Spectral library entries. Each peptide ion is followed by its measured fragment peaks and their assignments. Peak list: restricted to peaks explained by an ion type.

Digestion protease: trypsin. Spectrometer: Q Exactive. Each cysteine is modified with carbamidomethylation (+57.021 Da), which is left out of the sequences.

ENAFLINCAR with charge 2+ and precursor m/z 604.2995
102.054;153 (a1+)
112.087;30 (imm(R-NH3))
120.081;935 (imm(F))
158.092;132 (y1-NH3+)
175.119;361 (y1+)
186.088;28 (int(NA))
191.118;98 (int(AF-CO))
199.181;38 (int(LI-CO))
216.098;40 (a2+)
219.112;61 (int(AF))
226.082;560 (b2-H2O+)
227.065;59 (b2-NH3+)
227.175;37 (int(LI))
228.134;42 (int(IN))
229.132;12 (y2-NH3+)
232.075;53 (int(CA))
233.165;88 (int(FL-CO))
244.093;332 (b2+)
246.156;60 (y2+)
261.159;38 (int(FL))
275.081;139 (int(NC))
297.120;372 (b3-H2O+)
315.131;218 (b3+)
332.199;18 (int(AFL))
333.154;27 (int(NAF))
346.117;17 (int(NCA))
388.164;27 (int(INC))
406.186;72 (y3+)
444.186;37 (b4-H2O+)
503.200;161 (y4-NH3+)
520.230;578 (y4+)
616.286;35 (y5-NH3+)
633.314;999 (y5+)
729.365;35 (y6-NH3+)
746.399;940 (y6+)
893.471;548 (y7+)
964.509;181 (y8+)
Assignment confidence: 0.99

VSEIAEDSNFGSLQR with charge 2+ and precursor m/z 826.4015
102.055;542 (imm(E))
157.134;31 (int(IA-CO))
158.094;42 (y1-NH3+)
159.113;117 (a2+)
169.097;543 (b2-H2O+)
173.093;39 (int(AE-CO))
173.128;125 (int(SL-CO))
175.119;329 (y1+)
185.128;114 (int(IA))
187.108;220 (b2+)
189.087;56 (int(SE-CO))
199.072;198 (int(SE-H2O))
201.087;131 (int(AE))
201.123;36 (int(SL))
215.139;198 (int(EI-CO))
217.082;405 (int(SE))
243.135;24 (int(EI))
286.152;77 (y2-NH3+)
298.140;999 (b3-H2O+)
303.177;129 (y2+)
312.156;29 (int(SEI-H2O))
316.151;396 (b3+)
330.166;288 (int(SEI))
399.234;30 (y3-NH3+)
416.262;106 (y3+)
503.294;119 (y4+)
560.315;370 (y5+)
707.384;273 (y6+)
821.424;196 (y7+)
890.454;51 (y8-H2O+)
908.459;949 (y8+)
1023.488;848 (y9+)
1134.521;66 (y10-H2O+)
1152.524;534 (y10+)
1206.536;68 (y11-NH3+)
1223.562;904 (y11+)
1336.644;249 (y12+)
Assignment confidence: 0.99